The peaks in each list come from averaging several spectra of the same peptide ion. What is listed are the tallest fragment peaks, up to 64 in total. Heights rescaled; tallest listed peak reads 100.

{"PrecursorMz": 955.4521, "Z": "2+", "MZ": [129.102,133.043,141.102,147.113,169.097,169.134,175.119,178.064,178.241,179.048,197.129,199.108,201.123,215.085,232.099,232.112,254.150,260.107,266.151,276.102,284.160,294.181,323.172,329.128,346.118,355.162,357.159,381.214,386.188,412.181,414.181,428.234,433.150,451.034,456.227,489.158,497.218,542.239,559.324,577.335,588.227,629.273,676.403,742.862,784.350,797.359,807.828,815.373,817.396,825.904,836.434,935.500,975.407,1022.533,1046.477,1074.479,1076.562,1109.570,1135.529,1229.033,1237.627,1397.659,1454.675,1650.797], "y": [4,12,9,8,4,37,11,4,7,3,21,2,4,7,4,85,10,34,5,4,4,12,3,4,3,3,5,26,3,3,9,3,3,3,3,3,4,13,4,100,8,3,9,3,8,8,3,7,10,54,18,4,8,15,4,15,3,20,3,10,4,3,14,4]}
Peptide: C[+57.0215]VPVGC[+57.0215]QSSVC[+57.0215]VPVSFK
Reliability: 0.99
Modifications: carbamidomethylation on C1, carbamidomethylation on C6 and carbamidomethylation on C11
Backbone bonds with an ion: 14 of 16
Protein match: Keratin-associated protein 12-2 (KRTAP12-2, P59991)
Position in protein: 35-51
Species: Homo sapiens
Order taken from the database: C1-V2, P13-V14
Peak identities: 129.102 [y1-18] | 133.043 [a1] | 147.113 [y1] | 169.134 [VP-28 internal] | 197.129 [VP internal] | 232.112 [a2] | 254.150 [PVG internal] | 260.107 [b2] | 266.151 [PVS-18 internal] | 284.160 [PVS internal] | 294.181 [y2] | 346.118 [GC[+57.0215]Q internal] | 357.159 [b3] | 381.214 [y3] | 414.181 [PVGC[+57.0215] internal] | 428.234 [a4] | 433.150 [GC[+57.0215]QS internal] | 456.227 [b4] | 542.239 [PVGC[+57.0215]Q internal] | 559.324 [y5-18] | 577.335 [y5] | 629.273 [PVGC[+57.0215]QS internal] | 676.403 [y6] | 817.396 [y15-17^2] | 825.904 [y15^2] | 836.434 [y7] | 935.500 [y8] | 975.407 [b9] | 1022.533 [y9] | 1046.477 [a10] | 1074.479 [b10] | 1109.570 [y10] | 1237.627 [y11] | 1397.659 [y12] | 1454.675 [y13] | 1650.797 [y15]

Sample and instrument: Species of origin: Homo sapiens. Fragmented by HCD.